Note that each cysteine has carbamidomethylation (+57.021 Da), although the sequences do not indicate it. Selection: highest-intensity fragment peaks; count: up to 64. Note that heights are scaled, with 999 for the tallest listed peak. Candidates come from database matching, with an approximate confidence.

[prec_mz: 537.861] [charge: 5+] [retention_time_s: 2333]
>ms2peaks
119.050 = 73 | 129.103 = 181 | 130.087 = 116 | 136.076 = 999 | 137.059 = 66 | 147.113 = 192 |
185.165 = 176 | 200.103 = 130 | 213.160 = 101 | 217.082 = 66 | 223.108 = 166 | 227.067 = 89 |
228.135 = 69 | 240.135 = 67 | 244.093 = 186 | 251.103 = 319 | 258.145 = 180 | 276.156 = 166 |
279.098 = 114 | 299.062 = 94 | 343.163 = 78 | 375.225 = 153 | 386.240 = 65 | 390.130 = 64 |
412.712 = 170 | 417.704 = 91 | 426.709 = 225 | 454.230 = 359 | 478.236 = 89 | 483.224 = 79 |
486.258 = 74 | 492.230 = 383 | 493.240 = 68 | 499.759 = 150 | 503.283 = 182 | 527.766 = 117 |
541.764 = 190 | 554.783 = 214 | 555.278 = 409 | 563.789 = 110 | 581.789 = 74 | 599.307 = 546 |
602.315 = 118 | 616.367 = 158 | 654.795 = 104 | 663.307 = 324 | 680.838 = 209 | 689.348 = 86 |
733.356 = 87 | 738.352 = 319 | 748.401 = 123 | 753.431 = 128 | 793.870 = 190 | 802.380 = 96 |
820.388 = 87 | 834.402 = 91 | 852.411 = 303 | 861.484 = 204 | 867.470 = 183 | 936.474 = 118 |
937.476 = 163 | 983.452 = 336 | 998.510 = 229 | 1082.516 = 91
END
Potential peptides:
#1 KKSEESYMVQDYAQMNHIQVEK, secure, 99%
Modified residues: none
Theoretical neutral mass: 2684.2574 Da
Bond coverage: 18 of 21
Source protein: Rho guanine nucleotide exchange factor 16 (ARHGEF16, Q5VV41)
Taxon: Homo sapiens
Residues the ladder does not order: S3-E5
Identified fragments:
129.103	b2++
130.087	y1-NH3
136.076	imm Y
147.113	y1
200.103	AQ internal
217.082	SE internal
223.108	SY-CO internal
228.135	b4-H2O++
244.093	QD internal
251.103	SY internal
258.145	y2-H2O
276.156	y2
279.098	DY internal
343.163	VQD internal
375.225	y3
417.704	b7-H2O++
426.709	b7++
454.230	y11+++
483.224	b8-H2O++
486.258	y4-NH3
492.230	b8++
499.759	y8++
503.283	y4
541.764	b9++
554.783	y9-H2O++
555.278	y9-NH3++
563.789	y9++
599.307	y10++
602.315	b5
616.367	y5
654.795	b11-NH3++
663.307	b11++
680.838	y11++
689.348	b6
738.352	y12++
753.431	y6
793.870	y13-NH3++
802.380	y13++
834.402	b7-H2O
852.411	b7
867.470	y7
983.452	b8
998.510	y8
1082.516	b9

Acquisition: Sample organism: Homo sapiens. Digestion was done with trypsin. Fragmentation was carried out by HCD.